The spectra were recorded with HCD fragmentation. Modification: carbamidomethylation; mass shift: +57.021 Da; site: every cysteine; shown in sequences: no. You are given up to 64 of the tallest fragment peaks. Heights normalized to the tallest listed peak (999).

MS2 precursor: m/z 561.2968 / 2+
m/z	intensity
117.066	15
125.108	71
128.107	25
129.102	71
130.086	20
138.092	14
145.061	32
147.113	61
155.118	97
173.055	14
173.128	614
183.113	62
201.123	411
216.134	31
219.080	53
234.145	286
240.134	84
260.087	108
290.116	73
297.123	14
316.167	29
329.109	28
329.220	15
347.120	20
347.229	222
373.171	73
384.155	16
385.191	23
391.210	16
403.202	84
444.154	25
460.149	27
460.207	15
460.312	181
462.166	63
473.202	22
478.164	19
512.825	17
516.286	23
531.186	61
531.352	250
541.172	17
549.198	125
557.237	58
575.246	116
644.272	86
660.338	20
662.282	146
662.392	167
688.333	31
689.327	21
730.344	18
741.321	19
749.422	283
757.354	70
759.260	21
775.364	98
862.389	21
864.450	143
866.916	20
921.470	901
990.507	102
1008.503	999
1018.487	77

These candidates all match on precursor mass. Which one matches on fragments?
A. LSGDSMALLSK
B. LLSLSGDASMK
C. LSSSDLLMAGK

Option A.

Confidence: very high
Fragment annotation:
int SG-CO: 117.066
y_1-H2O: 129.102
y_1-NH3: 130.086
int SG: 145.061
y_1: 147.113
int GD: 173.055
a_2: 173.128
b_2-H2O: 183.113
b_2: 201.123
y_2-H2O: 216.134
int SM: 219.080
y_2: 234.145
b_3-H2O: 240.134
int SGD: 260.087
int SMA: 290.116
int MAL: 316.167
y_3-H2O: 329.220
int SGDS: 347.120
y_3: 347.229
b_4: 373.171
int SMAL: 403.202
b_5: 460.207
y_4: 460.312
y_5: 531.352
b_7-H2O: 644.272
b_7: 662.282
y_6: 662.392
y_7: 749.422
b_8-H2O: 757.354
b_8: 775.364
y_8: 864.450
y_9: 921.470
y_10: 1008.503